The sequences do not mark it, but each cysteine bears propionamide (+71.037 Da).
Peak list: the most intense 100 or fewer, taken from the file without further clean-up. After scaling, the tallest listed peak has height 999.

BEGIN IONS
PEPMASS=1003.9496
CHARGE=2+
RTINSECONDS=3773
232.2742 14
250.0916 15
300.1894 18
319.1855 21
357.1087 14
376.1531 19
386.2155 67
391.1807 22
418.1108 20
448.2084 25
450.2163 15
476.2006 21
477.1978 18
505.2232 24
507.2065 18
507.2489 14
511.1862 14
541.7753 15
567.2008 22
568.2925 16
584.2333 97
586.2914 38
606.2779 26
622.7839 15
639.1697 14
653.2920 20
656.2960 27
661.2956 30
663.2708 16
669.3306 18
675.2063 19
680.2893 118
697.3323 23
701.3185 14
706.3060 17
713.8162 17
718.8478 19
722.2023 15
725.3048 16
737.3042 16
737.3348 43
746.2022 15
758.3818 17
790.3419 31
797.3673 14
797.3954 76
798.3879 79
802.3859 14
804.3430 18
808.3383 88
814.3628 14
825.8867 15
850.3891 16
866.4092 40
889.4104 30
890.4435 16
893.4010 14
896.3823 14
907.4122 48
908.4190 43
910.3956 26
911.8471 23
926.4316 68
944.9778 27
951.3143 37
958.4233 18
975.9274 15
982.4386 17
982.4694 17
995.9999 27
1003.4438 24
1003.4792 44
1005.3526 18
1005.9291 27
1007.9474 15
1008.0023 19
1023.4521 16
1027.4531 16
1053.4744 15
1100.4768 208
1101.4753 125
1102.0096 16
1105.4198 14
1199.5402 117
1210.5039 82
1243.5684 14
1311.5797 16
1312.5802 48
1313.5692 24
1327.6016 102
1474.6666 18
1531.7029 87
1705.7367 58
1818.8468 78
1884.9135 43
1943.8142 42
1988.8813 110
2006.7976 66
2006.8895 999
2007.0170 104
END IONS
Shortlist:
#1 GMLCGFGAVCEPNAEGPGR (prob. 99%)
Mass error: +1.9 ppm; Explained intensity: 57%; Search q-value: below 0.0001; Protein match: Agrin (AGRN, O00468); Position in protein: 174-192
Fragment ions: 386.2155 y4, 586.2914 y6, 797.3954 y8, 926.4316 y9, 1100.4768 y10, 1199.5402 y11, 1327.6016 y13, 1474.6666 y14, 1531.7029 y15, 1705.7367 y16, 1818.8468 y17, 476.2006 b4, 680.2893 b6, 737.3042 b7, 808.3383 b8, 907.4122 b9, 1210.5039 b11, 568.2925 y6-H2O, 790.3419 b8-H2O, 889.4104 b9-H2O, 2006.8895 parent, 908.4190 b9 13C, 1101.4753 y10 13C

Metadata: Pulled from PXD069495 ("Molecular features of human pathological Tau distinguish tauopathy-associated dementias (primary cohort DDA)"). Sample organism: Homo sapiens. Digestion of the proteins employed trypsin. Data acquired on timsTOF Pro.